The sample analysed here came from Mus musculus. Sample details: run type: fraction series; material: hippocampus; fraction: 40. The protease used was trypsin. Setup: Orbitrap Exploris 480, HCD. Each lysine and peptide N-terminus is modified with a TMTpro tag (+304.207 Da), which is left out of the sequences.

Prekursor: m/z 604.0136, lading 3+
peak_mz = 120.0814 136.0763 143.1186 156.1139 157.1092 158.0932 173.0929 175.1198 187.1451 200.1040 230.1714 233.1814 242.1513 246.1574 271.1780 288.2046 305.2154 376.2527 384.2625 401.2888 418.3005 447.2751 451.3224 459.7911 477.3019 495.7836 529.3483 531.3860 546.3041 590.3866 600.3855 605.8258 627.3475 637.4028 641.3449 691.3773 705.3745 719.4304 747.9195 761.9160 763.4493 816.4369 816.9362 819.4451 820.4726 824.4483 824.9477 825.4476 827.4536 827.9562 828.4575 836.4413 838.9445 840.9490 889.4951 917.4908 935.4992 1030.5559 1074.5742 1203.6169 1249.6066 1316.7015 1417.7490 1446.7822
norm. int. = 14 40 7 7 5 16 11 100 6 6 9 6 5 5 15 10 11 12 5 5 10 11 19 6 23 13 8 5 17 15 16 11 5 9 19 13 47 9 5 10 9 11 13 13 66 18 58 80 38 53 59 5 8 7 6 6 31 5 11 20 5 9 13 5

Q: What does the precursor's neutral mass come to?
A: From (m/z − 1.00728) × 3 we get 1809.019 Da.

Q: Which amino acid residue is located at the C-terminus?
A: R, that is, arginine.

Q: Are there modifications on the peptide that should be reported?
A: Nope.

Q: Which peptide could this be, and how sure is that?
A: ATIERDGYAQILR [99%]

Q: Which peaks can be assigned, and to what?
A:
* 136.0763 = immonium Y
* 157.1092 = y1-18
* 158.0932 = y1-17
* 175.1198 = y1
* 200.1040 = int. AQ
* 242.1513 = int. QI
* 271.1780 = y2-17
* 288.2046 = y2
* 305.2154 = whole tag
* 376.2527 = b1
* 384.2625 = y3-17
* 401.2888 = y3
* 477.3019 = b2
* 495.7836 = b6(2+)
* 529.3483 = y4
* 546.3041 = y9(2+)
* 590.3866 = b3
* 600.3855 = y5
* 605.8258 = b8(2+)
* 641.3449 = b9(2+)
* 705.3745 = b10(2+)
* 719.4304 = b4
* 761.9160 = b11(2+)
* 763.4493 = y6
* 820.4726 = y7
* 917.4908 = y8-18
* 935.4992 = y8
* 1030.5559 = b7-17
* 1074.5742 = y9-17
* 1203.6169 = y10-17
* 1316.7015 = y11-17
* 1417.7490 = y12-17